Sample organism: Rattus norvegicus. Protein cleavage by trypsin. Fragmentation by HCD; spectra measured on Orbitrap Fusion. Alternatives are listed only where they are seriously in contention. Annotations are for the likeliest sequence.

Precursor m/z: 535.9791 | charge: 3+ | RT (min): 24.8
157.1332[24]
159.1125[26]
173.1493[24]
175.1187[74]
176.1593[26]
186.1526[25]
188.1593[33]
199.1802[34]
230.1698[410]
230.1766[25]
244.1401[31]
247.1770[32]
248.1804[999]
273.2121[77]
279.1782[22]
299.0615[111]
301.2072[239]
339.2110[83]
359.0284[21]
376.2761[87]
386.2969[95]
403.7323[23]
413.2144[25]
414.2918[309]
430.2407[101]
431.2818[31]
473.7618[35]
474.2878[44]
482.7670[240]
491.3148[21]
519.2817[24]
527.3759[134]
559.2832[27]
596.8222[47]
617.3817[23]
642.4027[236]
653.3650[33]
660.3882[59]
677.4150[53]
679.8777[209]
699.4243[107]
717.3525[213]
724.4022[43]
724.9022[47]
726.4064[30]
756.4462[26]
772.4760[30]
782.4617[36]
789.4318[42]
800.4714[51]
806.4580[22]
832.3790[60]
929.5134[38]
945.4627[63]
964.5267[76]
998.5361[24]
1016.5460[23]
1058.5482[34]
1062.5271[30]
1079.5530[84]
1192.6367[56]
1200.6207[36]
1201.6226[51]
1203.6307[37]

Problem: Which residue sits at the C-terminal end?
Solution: The residue is lysine (K).

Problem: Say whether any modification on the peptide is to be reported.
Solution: Yes. To be listed: a TMT 6/10/11-plex tag on the N-terminus, oxidation on M8 and a TMT 6/10/11-plex tag on K11.

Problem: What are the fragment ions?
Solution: {"230.17": "cleaved tag", "414.29": "b2", "482.77": "y7++", "301.21": "b1", "642.40": "b4", "527.38": "b3", "699.42": "b5", "386.30": "a2", "376.28": "y1", "1079.55": "y8", "273.21": "a1", "964.53": "y7", "1192.64": "y9", "596.82": "y9++", "473.76": "y7-H2O++", "653.37": "y10++", "1062.53": "y8-NH3"}

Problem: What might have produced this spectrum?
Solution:
#1 [TMT6plex]-ALLDGVDM[Oxidation]GLK[TMT6plex] | 90%

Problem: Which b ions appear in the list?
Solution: b1, b2, b3, b4 and b5.